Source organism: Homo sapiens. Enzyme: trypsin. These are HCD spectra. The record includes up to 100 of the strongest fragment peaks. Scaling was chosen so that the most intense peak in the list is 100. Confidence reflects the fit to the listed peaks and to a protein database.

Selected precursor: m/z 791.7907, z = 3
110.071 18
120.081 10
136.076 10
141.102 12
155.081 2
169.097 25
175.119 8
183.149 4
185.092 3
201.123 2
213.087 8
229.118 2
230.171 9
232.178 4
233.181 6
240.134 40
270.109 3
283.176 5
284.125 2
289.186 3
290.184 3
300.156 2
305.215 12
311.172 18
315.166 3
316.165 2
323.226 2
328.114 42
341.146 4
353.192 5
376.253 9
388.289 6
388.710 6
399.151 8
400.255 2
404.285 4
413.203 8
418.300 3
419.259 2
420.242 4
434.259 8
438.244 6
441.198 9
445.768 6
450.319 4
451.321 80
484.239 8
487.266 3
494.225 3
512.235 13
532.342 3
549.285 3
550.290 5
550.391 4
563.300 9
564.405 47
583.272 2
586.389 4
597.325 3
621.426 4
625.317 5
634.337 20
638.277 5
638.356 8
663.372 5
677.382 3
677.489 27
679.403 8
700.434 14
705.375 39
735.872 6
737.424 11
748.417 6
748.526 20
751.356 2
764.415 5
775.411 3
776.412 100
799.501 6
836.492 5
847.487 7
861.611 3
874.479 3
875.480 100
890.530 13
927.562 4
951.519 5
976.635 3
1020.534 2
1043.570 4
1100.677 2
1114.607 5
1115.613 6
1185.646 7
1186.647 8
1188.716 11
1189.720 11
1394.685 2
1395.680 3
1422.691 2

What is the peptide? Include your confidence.
(+304.21)-EEAAAVPAAAPDDLALLK(+304.21)
Estimated confidence: 99%
Lower-ranked matches: -

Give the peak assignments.
776.412 b5
875.480 b6
451.321 y1
564.405 y2
328.114 internal PDD
240.134 internal PAA
705.375 b4
677.489 y3
169.097 internal PA
634.337 b3
748.526 y4
311.172 internal PAAA
512.235 internal PDDLA
305.215 intact tag
141.102 internal PA-CO
1189.720 y8 isotope
1188.716 y8
441.198 internal PDDL
563.300 b2
434.259 b1
1186.647 b10 isotope
399.151 internal APDD
213.087 internal PD
1185.646 b10
847.487 a6
1115.613 b9 isotope
748.417 a5
1114.607 b9
625.317 internal PDDLAL
1043.570 b8
677.382 a4
861.611 y5
976.635 y6
185.092 internal PD-CO
300.156 internal DLA
201.123 internal DL-CO
229.118 internal DL
284.125 internal APD